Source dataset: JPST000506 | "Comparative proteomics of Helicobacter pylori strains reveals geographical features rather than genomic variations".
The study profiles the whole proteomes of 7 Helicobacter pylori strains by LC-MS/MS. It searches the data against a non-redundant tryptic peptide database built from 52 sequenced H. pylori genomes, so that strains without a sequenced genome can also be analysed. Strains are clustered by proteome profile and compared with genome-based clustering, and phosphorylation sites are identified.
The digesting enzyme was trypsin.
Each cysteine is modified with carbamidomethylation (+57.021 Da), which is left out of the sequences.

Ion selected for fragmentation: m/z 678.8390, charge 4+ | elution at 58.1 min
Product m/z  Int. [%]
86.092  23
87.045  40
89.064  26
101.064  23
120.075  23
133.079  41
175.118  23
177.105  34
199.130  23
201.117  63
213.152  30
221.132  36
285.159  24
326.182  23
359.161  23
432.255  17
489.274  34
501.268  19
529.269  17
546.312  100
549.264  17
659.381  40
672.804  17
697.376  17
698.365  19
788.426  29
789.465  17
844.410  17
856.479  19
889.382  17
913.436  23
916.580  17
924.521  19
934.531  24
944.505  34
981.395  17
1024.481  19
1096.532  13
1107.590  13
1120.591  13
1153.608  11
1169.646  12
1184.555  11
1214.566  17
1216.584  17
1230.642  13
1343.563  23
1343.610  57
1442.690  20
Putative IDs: unassigned
Observed mass: 2711.327 Da